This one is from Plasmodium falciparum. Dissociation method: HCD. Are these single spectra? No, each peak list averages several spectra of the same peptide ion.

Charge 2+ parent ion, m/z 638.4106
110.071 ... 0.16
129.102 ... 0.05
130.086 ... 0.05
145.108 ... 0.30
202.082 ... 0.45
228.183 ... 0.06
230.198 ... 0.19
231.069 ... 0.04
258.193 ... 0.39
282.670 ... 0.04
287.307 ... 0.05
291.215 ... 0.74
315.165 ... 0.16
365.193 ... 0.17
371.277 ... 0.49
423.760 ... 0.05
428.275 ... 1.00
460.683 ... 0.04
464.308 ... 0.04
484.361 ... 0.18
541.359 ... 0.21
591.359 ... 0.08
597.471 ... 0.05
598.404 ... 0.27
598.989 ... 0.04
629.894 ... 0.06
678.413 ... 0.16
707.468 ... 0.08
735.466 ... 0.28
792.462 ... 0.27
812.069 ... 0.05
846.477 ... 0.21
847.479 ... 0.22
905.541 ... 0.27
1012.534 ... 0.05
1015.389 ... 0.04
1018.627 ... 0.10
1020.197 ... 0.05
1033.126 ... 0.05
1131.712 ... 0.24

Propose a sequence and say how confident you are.
1) [iTRAQ4plex]-LIINHIHK[iTRAQ4plex]	confident, 99%

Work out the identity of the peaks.
y(2) (428.275), y(1) (291.215), b(2) (371.277), b(1) (258.193), intact tag (145.108), b(5) (735.466), y(5) (792.462), y(6) (905.541), b(4) (598.404), y(3) (541.359), a(1) (230.198), b(3) (484.361), int INH (365.193), y(4) (678.413), immonium H (110.071), y(7) (1018.627), a(5) (707.468), parent-NH3²⁺ (629.894)

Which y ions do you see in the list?
y1, y2, y3, y4, y5, y6 and y7.

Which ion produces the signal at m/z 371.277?
The signal at m/z 371.277 is annotated b(2): the first 2 residues (LI), charge 1+.